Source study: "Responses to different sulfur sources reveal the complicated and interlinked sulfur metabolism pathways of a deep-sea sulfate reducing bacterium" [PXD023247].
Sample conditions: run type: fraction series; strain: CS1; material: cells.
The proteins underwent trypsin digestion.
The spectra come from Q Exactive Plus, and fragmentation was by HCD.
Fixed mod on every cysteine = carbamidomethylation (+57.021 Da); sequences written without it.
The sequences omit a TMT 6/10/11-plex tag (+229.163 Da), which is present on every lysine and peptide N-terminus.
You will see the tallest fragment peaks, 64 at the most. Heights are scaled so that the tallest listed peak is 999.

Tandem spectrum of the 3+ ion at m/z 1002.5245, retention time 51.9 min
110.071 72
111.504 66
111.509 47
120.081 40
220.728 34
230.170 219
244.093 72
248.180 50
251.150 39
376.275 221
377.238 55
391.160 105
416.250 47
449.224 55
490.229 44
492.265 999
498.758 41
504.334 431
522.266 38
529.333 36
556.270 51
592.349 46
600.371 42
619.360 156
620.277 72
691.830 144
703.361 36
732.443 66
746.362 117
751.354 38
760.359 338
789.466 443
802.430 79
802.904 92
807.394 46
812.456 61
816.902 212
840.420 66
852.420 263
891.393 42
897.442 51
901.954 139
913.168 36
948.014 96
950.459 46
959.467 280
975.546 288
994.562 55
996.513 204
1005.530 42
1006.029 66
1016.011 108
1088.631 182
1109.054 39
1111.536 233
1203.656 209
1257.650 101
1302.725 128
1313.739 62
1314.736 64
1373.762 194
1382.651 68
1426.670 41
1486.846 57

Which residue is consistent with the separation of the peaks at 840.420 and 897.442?
That is a gap of 57.022, so it matches glycine (G) (residue mass 57.021).

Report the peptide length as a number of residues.
Residue count: 24.

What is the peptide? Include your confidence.
- FDPGGHGVN[+0.9840]GVDHLAVDLWGLDQK	very high

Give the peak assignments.
110.07: imm. H
120.08: imm. F
230.17: cleaved tag
244.09: internal DQ
251.15: internal HL
376.28: y1
377.24: b1
449.22: b7^2
492.27: b2
498.76: b8^2
504.33: y2
556.27: b9^2
619.36: y3
691.83: b12^2
703.36: b5
732.44: y4
751.35: b13-H2O^2
760.36: b13^2
789.47: y5
812.46: y12^2
816.90: b14^2
840.42: b6
852.42: b15^2
897.44: b7
901.95: b16^2
948.01: y15^2
950.46: b17-H2O^2
959.47: b17^2
975.55: y6
996.51: b8
1005.53: y16^2
1006.03: y16^2 isotope
1016.01: b18^2
1088.63: y7
1109.05: b19^2
1111.54: b9
1203.66: y8
1257.65: y22^2
1302.73: y9
1373.76: y10
1382.65: b12
1486.85: y11